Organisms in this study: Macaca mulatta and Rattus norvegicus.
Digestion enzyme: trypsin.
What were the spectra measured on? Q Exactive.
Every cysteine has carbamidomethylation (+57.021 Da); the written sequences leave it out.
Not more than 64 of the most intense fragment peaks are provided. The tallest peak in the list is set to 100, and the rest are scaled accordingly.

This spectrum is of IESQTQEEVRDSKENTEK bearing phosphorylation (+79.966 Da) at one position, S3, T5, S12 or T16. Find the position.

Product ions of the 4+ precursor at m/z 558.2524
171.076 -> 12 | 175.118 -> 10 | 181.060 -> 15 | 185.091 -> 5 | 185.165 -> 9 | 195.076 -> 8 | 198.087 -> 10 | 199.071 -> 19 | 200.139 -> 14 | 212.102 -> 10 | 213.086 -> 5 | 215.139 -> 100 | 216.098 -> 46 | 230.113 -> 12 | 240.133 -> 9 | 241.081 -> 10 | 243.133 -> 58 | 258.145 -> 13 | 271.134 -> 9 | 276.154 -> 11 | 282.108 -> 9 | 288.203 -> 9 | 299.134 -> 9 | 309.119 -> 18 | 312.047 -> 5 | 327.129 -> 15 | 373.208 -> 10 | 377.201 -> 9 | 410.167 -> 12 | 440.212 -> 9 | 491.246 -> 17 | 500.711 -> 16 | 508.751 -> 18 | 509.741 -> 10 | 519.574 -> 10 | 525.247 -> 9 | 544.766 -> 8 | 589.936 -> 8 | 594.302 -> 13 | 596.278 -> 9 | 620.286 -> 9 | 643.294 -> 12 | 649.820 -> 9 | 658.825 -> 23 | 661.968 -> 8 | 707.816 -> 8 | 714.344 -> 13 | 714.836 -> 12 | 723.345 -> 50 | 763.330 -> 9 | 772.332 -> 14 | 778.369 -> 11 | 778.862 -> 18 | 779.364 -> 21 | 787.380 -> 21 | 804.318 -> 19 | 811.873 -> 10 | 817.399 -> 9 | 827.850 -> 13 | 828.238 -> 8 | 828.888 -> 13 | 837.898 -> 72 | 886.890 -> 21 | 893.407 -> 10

Localization to S12 is in line with y3+ at 377.201, y4+ at 491.246 and y5+ at 620.286; localization to T16 is not. Modification at S12 explains y10++ at 643.294, y11++ at 707.816 and y12++ at 772.332; modification at T5 does not. The assignment to S12 agrees with y10++ at 643.294, y12++ at 772.332 and y14++ at 886.890, while the assignment to S3 does not. Site = S12; peptide = IESQTQEEVRDS(ph)KENTEK.

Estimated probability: 0.99
Fragment assignments: 276.15: y2+, 377.20: y3+, 491.25: y4+, 620.29: y5+, 643.29: y10++, 707.82: y11++, 772.33: y12++, 886.89: y14++, 243.13: b2+, 258.15: y2-H2O+, 817.40: y7-H3PO4+, 544.77: y9-H3PO4++, 594.30: y10-H3PO4++, 658.83: y11-H3PO4++, 723.35: y12-H3PO4++, 763.33: y12-H2O++, 787.38: y13-H3PO4++, 827.85: y13-NH3++, 837.90: y14-H3PO4++, 440.21: b4-H2O+, 215.14: a2+, 198.09: int(SQ-H2O), 212.10: int(QT-H2O), 216.10: int(SQ), 230.11: int(QT)